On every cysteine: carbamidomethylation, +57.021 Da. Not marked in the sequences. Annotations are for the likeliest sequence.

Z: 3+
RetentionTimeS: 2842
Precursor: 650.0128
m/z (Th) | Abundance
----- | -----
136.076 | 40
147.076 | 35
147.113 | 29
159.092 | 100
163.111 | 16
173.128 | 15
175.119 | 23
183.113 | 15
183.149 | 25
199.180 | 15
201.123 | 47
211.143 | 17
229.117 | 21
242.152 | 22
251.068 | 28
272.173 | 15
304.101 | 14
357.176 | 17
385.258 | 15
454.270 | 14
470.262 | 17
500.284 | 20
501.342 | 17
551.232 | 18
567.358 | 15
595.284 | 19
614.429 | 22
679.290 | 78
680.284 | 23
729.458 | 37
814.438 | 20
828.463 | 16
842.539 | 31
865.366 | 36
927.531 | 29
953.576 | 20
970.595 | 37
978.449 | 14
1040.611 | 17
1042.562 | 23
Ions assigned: y1 +K 147.113, y5 501.342, y6 +L 614.429, y7 +D 729.458, y8 +I 842.539, y9 +Q 970.595, b5 551.232, b6 +Q 679.290, b7 +W 865.366, b8 +L 978.449, y9-NH3 953.576, internal ID-CO 201.123, internal ID 229.117, internal LQ 242.152, internal QID 357.176, internal LQID 470.262, Imm-W 159.092
Candidate: HNNANQWLQIDLGALLK (strong)
Formula: C87H138N26O25 | Monoisotopic mass: 1947.0326 Da | Error: -8.2 ppm | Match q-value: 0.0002

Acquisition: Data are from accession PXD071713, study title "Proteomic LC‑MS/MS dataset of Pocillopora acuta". Sample source (organism): Pocillopora acuta. The study asks which coral proteins change at the onset of metamorphosis, from swimming planula to the metamorphosis-committed settler (stage 4). Pools of larvae from distinct brooding Pocillopora acuta parent colonies were sampled at both stages to consider maternal carry-over effects. Conditions of this sample: material: whole larvae (pool of 10); time: stage 4 settler. The digesting enzyme was trypsin. Run on Q Exactive HF, fragmented with HCD.